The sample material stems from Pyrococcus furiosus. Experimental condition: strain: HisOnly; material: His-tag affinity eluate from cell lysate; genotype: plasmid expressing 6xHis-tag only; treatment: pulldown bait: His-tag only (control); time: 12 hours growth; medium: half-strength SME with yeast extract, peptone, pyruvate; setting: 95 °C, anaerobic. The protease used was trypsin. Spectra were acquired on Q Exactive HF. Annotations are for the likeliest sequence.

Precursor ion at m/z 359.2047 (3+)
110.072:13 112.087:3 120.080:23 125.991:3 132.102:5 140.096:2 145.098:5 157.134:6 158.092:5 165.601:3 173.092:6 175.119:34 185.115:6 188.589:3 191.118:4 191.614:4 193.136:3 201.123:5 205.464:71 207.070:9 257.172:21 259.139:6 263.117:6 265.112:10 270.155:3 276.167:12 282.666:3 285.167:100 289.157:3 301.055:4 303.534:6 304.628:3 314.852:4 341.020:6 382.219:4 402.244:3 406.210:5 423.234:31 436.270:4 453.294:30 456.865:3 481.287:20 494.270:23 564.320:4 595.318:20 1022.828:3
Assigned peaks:
- 175.119: y1 +R
- 276.167: y2 +T
- 423.234: y3 +F
- 494.270: y4 +A
- 595.318: y5 +T
- 285.167: b3 +RGA
- 382.219: b4 +P
- 191.614: b4++
- 481.287: b5 +V
- 158.092: y1-NH3
- 259.139: y2-NH3
- 406.210: y3-NH3
- 289.157: y5-H2O++
- 564.320: b6-H2O
- 282.666: b6-H2O++
- 257.172: a3
- 453.294: a5
- 145.098: int. TA-CO
- 173.092: int. TA
- 201.123: int. VT
- 112.087: imm R-NH3
- 120.080: imm F
Rank 1: RGAPVTAFTR (prob. 99%)
Elemental formula: C47H78N16O13; Theoretical neutral mass: 1074.5934 Da; Error: -1.1 ppm; Explained intensity: 67%; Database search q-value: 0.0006; Protein: Pyruvate/ketoisovalerate oxidoreductases common subunit gamma (porG, Q51799); Protein positions: 43-52; Observed mass: 1074.592 Da